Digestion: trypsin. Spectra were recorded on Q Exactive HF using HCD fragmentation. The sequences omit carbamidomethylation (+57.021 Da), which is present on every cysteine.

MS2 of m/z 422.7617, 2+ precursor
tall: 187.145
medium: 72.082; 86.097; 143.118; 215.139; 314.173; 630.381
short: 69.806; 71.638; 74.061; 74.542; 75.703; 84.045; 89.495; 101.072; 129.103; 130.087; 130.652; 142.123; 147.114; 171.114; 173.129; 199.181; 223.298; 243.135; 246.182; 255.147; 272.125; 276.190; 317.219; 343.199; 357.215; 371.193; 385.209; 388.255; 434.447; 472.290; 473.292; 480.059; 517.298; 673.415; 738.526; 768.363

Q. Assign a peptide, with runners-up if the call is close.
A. TLLEAAVK (prob. 99%)

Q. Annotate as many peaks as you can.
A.
- 147.114: y1
- 246.182: y2
- 317.219: y3
- 388.255: y4
- 517.298: y5
- 630.381: y6
- 215.139: b2
- 129.103: y1-H2O
- 130.087: y1-NH3
- 74.061: a1
- 187.145: a2
- 143.118: internal AV-CO
- 171.114: internal AV
- 243.135: internal LE
- 272.125: internal EAA
- 314.173: internal LEA
- 371.193: internal EAAV
- 385.209: internal LEAA
- 72.082: imm. V
- 84.045: imm. E-H2O
- 86.097: imm. L/I

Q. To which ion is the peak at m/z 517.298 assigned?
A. The signal at m/z 517.298 corresponds to y5, namely the last 5 residues (EAAVK), charge 1+.